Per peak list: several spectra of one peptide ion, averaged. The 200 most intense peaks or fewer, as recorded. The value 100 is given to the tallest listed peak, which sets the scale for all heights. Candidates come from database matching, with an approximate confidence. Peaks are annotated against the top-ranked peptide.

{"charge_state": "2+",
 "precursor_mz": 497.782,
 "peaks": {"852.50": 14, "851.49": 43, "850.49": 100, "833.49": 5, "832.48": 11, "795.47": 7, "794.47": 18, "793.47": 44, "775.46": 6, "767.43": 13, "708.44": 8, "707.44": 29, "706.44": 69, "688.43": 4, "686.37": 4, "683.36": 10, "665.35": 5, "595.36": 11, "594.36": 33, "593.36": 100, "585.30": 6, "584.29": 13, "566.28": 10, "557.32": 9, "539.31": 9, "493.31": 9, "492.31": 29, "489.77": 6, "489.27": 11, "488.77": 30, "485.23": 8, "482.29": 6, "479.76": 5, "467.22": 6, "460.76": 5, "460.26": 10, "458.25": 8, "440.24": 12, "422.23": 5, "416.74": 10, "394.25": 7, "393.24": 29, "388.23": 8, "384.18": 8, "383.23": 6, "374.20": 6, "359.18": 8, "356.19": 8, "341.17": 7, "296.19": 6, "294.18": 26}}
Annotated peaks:
* 294.18 = y2
* 359.18 = int GSLT
* 384.18 = b5-H2O
* 388.23 = y7-H2O++
* 393.24 = y3
* 394.25 = y3 isotope
* 416.74 = y8-H2O++
* 460.26 = y9-H2O++
* 460.76 = y9-H2O++ isotope
* 485.23 = b6-H2O
* 488.77 = precursor-H2O++
* 489.27 = precursor-H2O++ isotope
* 489.77 = precursor-H2O++ 2nd isotope
* 492.31 = y4
* 493.31 = y4 isotope
* 584.29 = b7-H2O
* 585.30 = b7-H2O isotope
* 593.36 = y5
* 594.36 = y5 isotope
* 595.36 = y5 2nd isotope
* 683.36 = b8-H2O
* 688.43 = y6-H2O
* 706.44 = y6
* 707.44 = y6 isotope
* 708.44 = y6 2nd isotope
* 775.46 = y7-H2O
* 793.47 = y7
* 794.47 = y7 isotope
* 795.47 = y7 2nd isotope
* 832.48 = y8-H2O
* 833.49 = y8-H2O isotope
* 850.49 = y8
* 851.49 = y8 isotope
* 852.50 = y8 2nd isotope
Peptide call: GSGSLTVVFK
Reliability: secure
Competing matches: none close
Formula: C45H75N11O14; Theoretical neutral mass: 993.5495 Da; Bonds covered: 7 of 9; Residues whose order the peaks leave open: G1-S2, F9-K10

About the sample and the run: The sample derives from Zea mays. The experiment used CID for fragmentation.